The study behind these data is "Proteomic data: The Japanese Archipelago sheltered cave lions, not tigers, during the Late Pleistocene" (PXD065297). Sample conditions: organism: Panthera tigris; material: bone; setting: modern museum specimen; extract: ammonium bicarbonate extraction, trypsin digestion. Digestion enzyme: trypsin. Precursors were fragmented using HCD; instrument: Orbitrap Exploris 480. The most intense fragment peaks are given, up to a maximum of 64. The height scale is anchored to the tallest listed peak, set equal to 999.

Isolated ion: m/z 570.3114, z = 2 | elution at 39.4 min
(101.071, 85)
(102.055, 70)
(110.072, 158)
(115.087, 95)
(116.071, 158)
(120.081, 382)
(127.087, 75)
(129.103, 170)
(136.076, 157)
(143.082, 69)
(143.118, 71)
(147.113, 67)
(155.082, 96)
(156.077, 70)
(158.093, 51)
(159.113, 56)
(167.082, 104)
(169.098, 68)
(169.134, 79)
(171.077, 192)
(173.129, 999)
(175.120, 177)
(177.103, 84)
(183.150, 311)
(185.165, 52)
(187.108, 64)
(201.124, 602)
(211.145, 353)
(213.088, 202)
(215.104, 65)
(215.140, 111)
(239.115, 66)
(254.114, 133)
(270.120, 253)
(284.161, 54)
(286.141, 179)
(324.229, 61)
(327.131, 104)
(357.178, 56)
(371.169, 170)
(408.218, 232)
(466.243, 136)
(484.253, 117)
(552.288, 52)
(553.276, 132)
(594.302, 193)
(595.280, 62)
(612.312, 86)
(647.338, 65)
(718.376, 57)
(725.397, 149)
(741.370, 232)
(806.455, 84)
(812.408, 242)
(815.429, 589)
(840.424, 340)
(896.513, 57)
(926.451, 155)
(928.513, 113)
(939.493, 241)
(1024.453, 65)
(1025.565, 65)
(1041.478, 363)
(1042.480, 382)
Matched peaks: 270.120: y2, 371.169: y3, 484.253: y4, 612.312: y5, 725.397: y6, 840.424: y7, 939.493: y8, 201.124: b2, 466.243: y4-H2O, 594.302: y5-H2O, 595.280: y5-NH3, 173.129: a2, 357.178: internal DLQ, 101.071: immonium Q, 110.072: immonium H
Best candidate: SLVDLQLTHN
ID confidence: 99%
Modifications: none | Molecular formula: C49H82N14O17 | Calculated mass: 1138.5982 Da | Mass error: +8.8 ppm | Cleavages seen: 7 of 9 | Neutral mass: 1138.608 Da | Termini: one end was not made by the enzyme | Residues whose order the peaks leave open: S1-L2, H9-N10